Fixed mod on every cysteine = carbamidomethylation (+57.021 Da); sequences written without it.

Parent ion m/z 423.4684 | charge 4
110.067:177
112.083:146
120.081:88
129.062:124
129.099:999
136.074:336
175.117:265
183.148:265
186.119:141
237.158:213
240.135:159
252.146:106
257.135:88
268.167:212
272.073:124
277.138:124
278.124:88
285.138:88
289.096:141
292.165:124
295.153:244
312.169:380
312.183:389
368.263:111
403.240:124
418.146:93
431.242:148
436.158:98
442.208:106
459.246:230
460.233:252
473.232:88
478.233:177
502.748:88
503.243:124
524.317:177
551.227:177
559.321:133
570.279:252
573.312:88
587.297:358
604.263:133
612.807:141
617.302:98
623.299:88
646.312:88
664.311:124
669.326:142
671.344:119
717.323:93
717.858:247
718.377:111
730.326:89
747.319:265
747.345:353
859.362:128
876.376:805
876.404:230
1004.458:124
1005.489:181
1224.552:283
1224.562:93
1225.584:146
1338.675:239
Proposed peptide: AGKPLGYKECQFHR
Probability correct: 0.99
Mods: only the fixed ones | Molecular formula: C75H115N23O20S | Share of listed intensity explained: 42% | Bond coverage: 11 of 13 | Residues the ladder does not order: A1-K3
Explained peaks: y_6 = 876.376; y_2 = 312.183; y_4 = 587.297; y_5 = 747.345; immonium Y = 136.074; y_1 = 175.117; y_4-NH3 = 570.279; y_11 2+ = 717.858; y_2-NH3 = 295.153; y_3 = 459.246; internal-PLG = 268.167; internal-GYKE = 478.233; b_6 = 524.317; b_3-NH3 = 240.135; y_10 2+ = 669.326; internal-PLGYK = 559.321; y_9-NH3 2+ = 604.263; y_6-NH3 = 859.362; y_7 = 1004.458; y_9 = 1224.562; immonium F = 120.081; y_7 2+ = 502.748

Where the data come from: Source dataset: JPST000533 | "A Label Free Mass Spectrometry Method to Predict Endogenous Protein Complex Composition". Derived from Arabidopsis thaliana. Peptides were produced with trypsin as the protease.